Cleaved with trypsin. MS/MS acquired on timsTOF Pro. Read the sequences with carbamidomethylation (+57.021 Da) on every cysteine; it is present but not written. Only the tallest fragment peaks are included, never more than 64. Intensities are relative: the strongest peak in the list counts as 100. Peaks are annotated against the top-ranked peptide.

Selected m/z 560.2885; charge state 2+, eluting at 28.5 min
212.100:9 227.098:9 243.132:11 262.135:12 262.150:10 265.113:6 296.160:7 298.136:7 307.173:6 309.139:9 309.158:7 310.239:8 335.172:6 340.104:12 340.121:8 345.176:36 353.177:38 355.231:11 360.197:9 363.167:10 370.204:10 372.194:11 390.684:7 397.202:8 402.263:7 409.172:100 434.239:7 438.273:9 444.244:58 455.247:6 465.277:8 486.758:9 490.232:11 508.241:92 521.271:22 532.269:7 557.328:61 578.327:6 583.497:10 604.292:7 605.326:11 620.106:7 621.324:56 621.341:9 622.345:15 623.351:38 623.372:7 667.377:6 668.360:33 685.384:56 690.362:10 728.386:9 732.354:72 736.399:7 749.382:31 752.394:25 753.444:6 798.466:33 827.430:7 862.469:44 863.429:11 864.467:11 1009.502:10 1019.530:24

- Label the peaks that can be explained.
  409.172,y3
508.241,y4
732.354,y6-NH3
557.328,y5-CH4SO
444.244,y4-CH4SO
685.384,y6-CH4SO
621.324,y5
862.469,y7
353.177,b3-H2O
345.176,y3-CH4SO
798.466,y7-CH4SO
749.382,y6
262.135,y2
490.232,y4-H2O
355.231,internal LQI
370.204,internal QLQ
486.758,y8-H2O++
604.292,y5-NH3

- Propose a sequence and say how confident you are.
  EQLQIVM(+15.99)DK
Chance of being right: 0.99

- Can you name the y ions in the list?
  y2, y3, y4, y5, y6 and y7.